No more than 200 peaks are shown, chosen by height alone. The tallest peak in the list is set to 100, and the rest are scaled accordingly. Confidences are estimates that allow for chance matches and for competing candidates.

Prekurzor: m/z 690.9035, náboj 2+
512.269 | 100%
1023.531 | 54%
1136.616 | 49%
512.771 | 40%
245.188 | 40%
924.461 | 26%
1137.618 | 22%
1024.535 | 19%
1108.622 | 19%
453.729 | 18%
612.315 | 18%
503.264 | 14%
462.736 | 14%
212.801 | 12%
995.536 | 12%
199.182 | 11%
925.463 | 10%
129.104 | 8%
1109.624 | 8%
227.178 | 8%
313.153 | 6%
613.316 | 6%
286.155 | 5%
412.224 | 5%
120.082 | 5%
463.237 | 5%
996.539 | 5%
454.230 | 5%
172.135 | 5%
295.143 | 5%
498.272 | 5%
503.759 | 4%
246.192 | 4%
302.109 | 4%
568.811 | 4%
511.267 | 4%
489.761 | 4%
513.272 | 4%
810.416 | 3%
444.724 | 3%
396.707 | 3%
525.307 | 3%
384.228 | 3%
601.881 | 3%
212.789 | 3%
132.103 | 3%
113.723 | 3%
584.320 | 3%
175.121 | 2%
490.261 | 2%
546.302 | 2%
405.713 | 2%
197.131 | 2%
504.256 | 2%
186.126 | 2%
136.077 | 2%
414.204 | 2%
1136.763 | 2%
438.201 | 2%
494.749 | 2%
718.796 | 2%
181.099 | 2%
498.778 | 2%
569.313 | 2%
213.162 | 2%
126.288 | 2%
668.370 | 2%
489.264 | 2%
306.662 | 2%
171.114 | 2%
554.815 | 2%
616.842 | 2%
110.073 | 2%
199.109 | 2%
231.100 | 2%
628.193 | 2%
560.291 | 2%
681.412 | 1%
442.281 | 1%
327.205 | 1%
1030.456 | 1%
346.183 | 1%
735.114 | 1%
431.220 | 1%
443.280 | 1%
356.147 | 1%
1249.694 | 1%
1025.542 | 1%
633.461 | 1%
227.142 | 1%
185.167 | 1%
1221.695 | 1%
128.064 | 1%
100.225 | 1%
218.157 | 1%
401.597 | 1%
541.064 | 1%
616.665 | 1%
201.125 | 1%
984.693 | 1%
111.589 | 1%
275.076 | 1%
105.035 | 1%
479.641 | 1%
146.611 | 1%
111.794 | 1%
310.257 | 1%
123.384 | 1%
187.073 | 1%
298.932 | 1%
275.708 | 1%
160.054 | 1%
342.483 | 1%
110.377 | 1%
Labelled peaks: {"132.10": "y1", "171.11": "int TP-CO", "181.10": "int TP-H2O", "185.17": "int VI-CO", "199.11": "int TP", "213.16": "int VI", "227.18": "y2-H2O", "245.19": "y2", "246.19": "y2 isotope", "286.16": "b2", "295.14": "int PTN-H2O", "313.15": "int PTN", "327.21": "int NVI", "346.18": "b6-H2O 2+", "396.71": "b7-H2O 2+", "405.71": "b7 2+", "412.22": "int PTNV", "414.20": "int TPTN", "453.73": "b8-H2O 2+", "454.23": "b8-H2O 2+ isotope", "462.74": "b8 2+", "463.24": "b8 2+ isotope", "503.26": "b9-H2O 2+", "503.76": "b9-NH3 2+", "504.26": "b9-NH3 2+ isotope", "511.27": "b4", "512.27": "b9 2+", "512.77": "b9 2+ isotope", "513.27": "b9 2+ 2nd isotope", "525.31": "int PTNVI", "568.81": "b10 2+", "569.31": "b10 2+ isotope", "584.32": "a5", "612.32": "b5", "613.32": "b5 isotope", "616.84": "b11-NH3 2+", "810.42": "b7", "924.46": "b8", "925.46": "b8 isotope", "995.54": "a9", "996.54": "a9 isotope", "1023.53": "b9", "1024.54": "b9 isotope", "1025.54": "b9 2nd isotope", "1108.62": "a10", "1109.62": "a10 isotope", "1136.62": "b10", "1137.62": "b10 isotope", "1221.70": "a11", "1249.69": "b11"}
Candidates:
* REPQTPTNVIIL | 0.99
PTMs: none
Formula: C61H105N17O19
Calculated monoisotopic mass: 1379.7773 Da
Matched intensity: 80%
Cleavages seen: 8 of 11
Organism: Homo sapiens

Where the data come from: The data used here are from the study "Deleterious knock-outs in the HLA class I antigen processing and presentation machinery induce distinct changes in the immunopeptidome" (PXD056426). Organism of origin: Homo sapiens. Sample details: strain: HAP1; material: cultured cells; extract: HLA class I immunopeptides (W6/32 immunoprecipitation). These are peptides measured without any protease digest. The instrument in this experiment was Q Exactive HF; ions were fragmented by HCD.